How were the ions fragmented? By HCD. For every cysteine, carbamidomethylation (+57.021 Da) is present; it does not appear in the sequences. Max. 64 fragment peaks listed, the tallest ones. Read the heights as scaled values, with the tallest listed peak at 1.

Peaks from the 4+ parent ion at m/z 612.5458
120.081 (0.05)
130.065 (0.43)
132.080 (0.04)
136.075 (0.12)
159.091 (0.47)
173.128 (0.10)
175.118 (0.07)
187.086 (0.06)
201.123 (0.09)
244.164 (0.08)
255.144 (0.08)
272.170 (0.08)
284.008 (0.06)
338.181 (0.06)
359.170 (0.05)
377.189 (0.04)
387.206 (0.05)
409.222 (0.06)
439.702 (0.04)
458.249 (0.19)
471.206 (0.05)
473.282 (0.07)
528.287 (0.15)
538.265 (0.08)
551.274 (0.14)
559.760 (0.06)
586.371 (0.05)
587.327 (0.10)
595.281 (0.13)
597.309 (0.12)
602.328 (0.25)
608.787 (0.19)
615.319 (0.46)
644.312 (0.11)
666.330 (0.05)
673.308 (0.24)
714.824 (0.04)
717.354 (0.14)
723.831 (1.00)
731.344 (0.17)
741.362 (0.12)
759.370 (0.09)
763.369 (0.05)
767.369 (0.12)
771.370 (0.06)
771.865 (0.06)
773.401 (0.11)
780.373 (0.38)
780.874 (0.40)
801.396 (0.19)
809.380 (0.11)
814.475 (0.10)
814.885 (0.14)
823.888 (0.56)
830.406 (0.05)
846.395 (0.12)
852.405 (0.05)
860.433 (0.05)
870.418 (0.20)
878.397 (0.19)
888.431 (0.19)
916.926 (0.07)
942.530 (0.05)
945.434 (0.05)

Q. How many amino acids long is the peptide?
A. Length: 21 residues.

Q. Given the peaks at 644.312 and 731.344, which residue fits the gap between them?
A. Spacing 87.032 -> serine (S), residue mass 87.032.

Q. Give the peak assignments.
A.
159.091: imm. W
173.128: SL-CO internal
175.118: y1
201.123: SL internal
255.144: y2-NH3
272.170: y2
458.249: y3
528.287: b5
551.274: y9++
587.327: a6
597.309: b6-H2O
608.787: y10++
615.319: b6
644.312: y5
673.308: y11++
714.824: y12-H2O++
723.831: y12++
731.344: y6
771.370: y13-H2O++
771.865: y13-NH3++
773.401: a7
780.373: y13++
780.874: y13++ isotope
801.396: b7
809.380: b14++
814.885: y14-H2O++
823.888: y14++
830.406: y7
860.433: a8
870.418: b8-H2O
888.431: b8
916.926: y15++
945.434: y8

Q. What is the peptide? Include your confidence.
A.
1. RLNSGSWSLTEDRDVSGEWPR (prob. 0.99)

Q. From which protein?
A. Zinc finger protein 324B (ZNF324B, Q6AW86), residues 76 to 96.